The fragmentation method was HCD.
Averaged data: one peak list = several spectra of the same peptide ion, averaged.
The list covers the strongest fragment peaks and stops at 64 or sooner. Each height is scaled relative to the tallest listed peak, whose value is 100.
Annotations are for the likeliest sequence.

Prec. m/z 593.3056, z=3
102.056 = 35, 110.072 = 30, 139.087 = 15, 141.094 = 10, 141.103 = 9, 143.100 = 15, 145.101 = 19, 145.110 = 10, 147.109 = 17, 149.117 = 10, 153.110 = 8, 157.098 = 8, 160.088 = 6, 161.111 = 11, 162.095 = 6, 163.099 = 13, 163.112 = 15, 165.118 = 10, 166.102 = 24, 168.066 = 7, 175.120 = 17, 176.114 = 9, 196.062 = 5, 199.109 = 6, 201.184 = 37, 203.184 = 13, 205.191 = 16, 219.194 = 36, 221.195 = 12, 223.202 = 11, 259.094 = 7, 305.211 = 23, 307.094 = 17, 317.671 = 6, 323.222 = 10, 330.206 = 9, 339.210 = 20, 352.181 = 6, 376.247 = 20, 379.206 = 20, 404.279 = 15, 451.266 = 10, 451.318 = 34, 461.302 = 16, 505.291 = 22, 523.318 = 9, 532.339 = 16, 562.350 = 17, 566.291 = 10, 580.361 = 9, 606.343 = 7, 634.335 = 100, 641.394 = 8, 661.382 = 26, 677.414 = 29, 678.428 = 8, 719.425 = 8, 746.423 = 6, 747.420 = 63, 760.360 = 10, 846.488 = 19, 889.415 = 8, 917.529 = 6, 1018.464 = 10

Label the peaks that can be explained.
{"175.120": "y(1) +R", "451.266": "y(3) +YI", "566.291": "y(4) +D", "352.181": "y(5)^2 +H", "760.360": "y(6) +G", "889.415": "y(7) +E", "1018.464": "y(8) +E", "404.279": "b(1) +(itraq8)-V", "461.302": "b(2) +G", "532.339": "b(3) +A", "661.382": "b(4) +E", "102.056": "E immonium", "110.072": "H immonium", "305.211": "whole tag"}

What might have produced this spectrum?
(itraq8)-VGAEVEEGHDYIR, 99%

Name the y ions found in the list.
y1, y3, y4, y5, y6, y7 and y8.